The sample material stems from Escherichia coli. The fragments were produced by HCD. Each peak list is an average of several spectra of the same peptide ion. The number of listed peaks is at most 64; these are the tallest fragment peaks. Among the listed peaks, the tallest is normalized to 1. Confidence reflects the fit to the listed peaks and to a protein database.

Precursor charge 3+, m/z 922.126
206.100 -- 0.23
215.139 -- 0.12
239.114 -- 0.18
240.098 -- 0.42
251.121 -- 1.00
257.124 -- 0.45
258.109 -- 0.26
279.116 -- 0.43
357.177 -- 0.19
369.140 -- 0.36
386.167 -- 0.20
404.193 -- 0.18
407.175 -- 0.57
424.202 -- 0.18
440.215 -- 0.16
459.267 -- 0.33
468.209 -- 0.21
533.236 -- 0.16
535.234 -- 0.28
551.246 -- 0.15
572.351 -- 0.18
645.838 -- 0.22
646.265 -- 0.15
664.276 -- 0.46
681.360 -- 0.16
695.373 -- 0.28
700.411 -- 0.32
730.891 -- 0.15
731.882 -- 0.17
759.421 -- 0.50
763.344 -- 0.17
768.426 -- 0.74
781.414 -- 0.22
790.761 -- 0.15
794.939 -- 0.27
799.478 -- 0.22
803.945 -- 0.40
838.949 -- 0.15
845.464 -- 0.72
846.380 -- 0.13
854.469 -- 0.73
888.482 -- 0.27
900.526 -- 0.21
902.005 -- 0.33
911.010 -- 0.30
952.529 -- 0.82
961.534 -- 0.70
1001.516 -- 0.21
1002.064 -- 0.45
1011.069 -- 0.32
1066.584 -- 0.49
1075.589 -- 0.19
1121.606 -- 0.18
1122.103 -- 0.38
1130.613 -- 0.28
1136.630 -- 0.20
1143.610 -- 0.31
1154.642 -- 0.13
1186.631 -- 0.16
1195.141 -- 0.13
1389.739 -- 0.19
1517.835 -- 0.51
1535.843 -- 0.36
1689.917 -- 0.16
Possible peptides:
1. MFQQEVT(ph)ITAPNGLHTRPAAQFVK (tentative, 55%)
2. MFQQEVTIT(ph)APNGLHTRPAAQFVK (doubtful, 35%)
The fragments leave the site open.
From protein: Phosphocarrier protein HPr (ptsH, P0AA04) | Organism: Escherichia coli
Assignments (first sequence):
206.100 -- 0.23 [?]
215.139 -- 0.12 [int. IT]
239.114 -- 0.18 [int. HT]
240.098 -- 0.42 [int. QE-18]
251.121 -- 1.00 [a2]
257.124 -- 0.45 [int. QQ]
258.109 -- 0.26 [int. QE]
279.116 -- 0.43 [b2]
357.177 -- 0.19 [int. QEV]
369.140 -- 0.36 [?]
386.167 -- 0.20 [int. QQE]
404.193 -- 0.18 [int. FQQ]
407.175 -- 0.57 [b3]
424.202 -- 0.18 [?]
440.215 -- 0.16 [?]
459.267 -- 0.33 [?]
468.209 -- 0.21 [?]
533.236 -- 0.16 [int. FQQE]
535.234 -- 0.28 [b4]
551.246 -- 0.15 [?]
572.351 -- 0.18 [?]
645.838 -- 0.22 [?]
646.265 -- 0.15 [b5-18]
664.276 -- 0.46 [b5]
681.360 -- 0.16 [?]
695.373 -- 0.28 [?]
700.411 -- 0.32 [?]
730.891 -- 0.15 [?]
731.882 -- 0.17 [?]
759.421 -- 0.50 [y14-18(2+)]
763.344 -- 0.17 [b6]
768.426 -- 0.74 [y14(2+)]
781.414 -- 0.22 [?]
790.761 -- 0.15 [?]
794.939 -- 0.27 [y15-18(2+)]
799.478 -- 0.22 [?]
803.945 -- 0.40 [y15(2+)]
838.949 -- 0.15 [?]
845.464 -- 0.72 [y16-18(2+)]
846.380 -- 0.13 [b7-98]
854.469 -- 0.73 [y16(2+)]
888.482 -- 0.27 [?]
900.526 -- 0.21 [?]
902.005 -- 0.33 [y17-18(2+)]
911.010 -- 0.30 [y17(2+)]
952.529 -- 0.82 [y18-98(2+)]
961.534 -- 0.70 [?]
1001.516 -- 0.21 [y18(2+)]
1002.064 -- 0.45 [y19-98(2+)]
1011.069 -- 0.32 [?]
1066.584 -- 0.49 [y20-98(2+)]
1075.589 -- 0.19 [?]
1121.606 -- 0.18 [?]
1122.103 -- 0.38 [?]
1130.613 -- 0.28 [y21-98(2+)]
1136.630 -- 0.20 [y10-18]
1143.610 -- 0.31 [?]
1154.642 -- 0.13 [y10]
1186.631 -- 0.16 [?]
1195.141 -- 0.13 [?]
1389.739 -- 0.19 [?]
1517.835 -- 0.51 [y14-18]
1535.843 -- 0.36 [y14]
1689.917 -- 0.16 [y16-18]